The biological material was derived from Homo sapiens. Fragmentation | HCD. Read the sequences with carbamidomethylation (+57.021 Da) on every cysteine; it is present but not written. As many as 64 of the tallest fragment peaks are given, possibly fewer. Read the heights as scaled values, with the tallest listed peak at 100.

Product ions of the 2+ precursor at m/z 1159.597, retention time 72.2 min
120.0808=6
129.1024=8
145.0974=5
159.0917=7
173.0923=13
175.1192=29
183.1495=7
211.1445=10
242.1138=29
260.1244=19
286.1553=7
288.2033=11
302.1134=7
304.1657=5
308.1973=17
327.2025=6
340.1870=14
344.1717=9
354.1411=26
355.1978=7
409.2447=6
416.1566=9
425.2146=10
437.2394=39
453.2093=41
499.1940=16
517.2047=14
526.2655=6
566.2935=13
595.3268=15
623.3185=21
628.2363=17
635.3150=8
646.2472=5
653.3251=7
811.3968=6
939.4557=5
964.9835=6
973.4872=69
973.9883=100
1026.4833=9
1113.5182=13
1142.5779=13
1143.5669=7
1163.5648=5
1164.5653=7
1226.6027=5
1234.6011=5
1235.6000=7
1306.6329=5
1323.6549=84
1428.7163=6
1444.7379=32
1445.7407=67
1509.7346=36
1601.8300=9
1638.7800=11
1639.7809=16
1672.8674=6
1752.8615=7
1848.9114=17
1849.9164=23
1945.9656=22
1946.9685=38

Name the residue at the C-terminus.
Arginine, i.e. R.

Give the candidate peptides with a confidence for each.
TASLPPLEWPLSSQSGSYELR (prob. 0.99)

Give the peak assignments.
ion	m/z
y(17)^2 iso1	973.9883
y(12)	1323.6549
y(17)^2	973.4872
int PPLE	437.2394
y(17) iso1	1946.9685
y(13)	1509.7346
y(1)	175.1192
b(3)-H2O	242.1138
y(16) iso1	1849.9164
y(17)	1945.9656
int PPLEW	623.3185
b(3)	260.1244
int LPP	308.1973
y(16)	1848.9114
y(14) iso1	1639.7809
int PLE	340.1870
b(2)	173.0923
y(10)	1113.5182
y(14)	1638.7800
y(2)	288.2033
y(9)	1026.4833
b(4)-H2O	355.1978
y(12)-H2O^2	653.3251
imm(W)	159.0917
y(7)	811.3968
int PLEW	526.2655
a(2)	145.0974
y(12)-NH3	1306.6329
y(11)	1226.6027
y(8)	939.4557

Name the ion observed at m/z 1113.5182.
Peak m/z 1113.5182 -> y(10): the last 10 residues (SSQSGSYELR), charge 1+.